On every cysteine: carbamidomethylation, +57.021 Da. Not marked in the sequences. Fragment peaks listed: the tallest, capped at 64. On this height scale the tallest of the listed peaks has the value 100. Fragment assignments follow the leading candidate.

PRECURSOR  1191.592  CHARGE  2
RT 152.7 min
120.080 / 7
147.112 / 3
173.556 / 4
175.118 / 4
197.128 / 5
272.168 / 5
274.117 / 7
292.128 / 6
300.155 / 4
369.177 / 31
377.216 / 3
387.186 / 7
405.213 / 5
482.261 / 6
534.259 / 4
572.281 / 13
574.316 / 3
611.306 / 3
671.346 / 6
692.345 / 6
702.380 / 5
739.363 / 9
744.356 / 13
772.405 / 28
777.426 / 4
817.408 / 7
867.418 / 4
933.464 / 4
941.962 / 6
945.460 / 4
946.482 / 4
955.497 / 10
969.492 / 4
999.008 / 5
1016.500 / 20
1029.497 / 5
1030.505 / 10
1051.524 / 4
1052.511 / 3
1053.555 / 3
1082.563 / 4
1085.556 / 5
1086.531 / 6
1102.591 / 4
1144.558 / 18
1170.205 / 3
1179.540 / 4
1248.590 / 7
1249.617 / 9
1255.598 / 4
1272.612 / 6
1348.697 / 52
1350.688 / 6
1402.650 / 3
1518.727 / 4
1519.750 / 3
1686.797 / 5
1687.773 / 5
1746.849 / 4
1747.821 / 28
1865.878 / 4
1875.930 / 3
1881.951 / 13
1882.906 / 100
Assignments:
| m/z | ion |
|---|---|
| 147.112 | y(1) |
| 574.316 | y(5) |
| 702.380 | y(6) |
| 817.408 | y(7) |
| 945.460 | y(8) |
| 1016.500 | y(9) |
| 1144.558 | y(11) |
| 1272.612 | y(12) |
| 1686.797 | y(16) |
| 1882.906 | y(18) |
| 941.962 | y(18) 2+ |
| 300.155 | b(3) |
| 387.186 | b(4) |
| 1255.598 | y(12)-NH3 |
| 1865.878 | y(18)-NH3 |
| 369.177 | b(4)-H2O |
| 482.261 | b(5)-H2O |
| 1348.697 | b(14)-H2O |
| 197.128 | internal-PV |
| 611.306 | internal-PVGDLE |
Assignment: ADLSLPVGDLEQGAAQDQENIAK - 99%
Chemical formula: C100H164N28O39; Calculated mass: 2381.1710 Da; Intensity explained: 50%; Cleavages seen: 12 of 22; Specificity: one end was not made by the enzyme; Residues the ladder does not order: A1-L3, P6-V7, G8-E11, G13-A14, E19-A22

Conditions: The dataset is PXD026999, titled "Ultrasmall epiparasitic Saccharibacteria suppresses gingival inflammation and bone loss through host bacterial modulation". Sample from Schaalia odontolytica. The sample: material: cell wall; medium: brain heart infusion (BHI) broth; time: 24 h growth; extract: mutanolysin-released cell wall proteins. For digestion, trypsin was used. Mass spectrometer used: Orbitrap Fusion.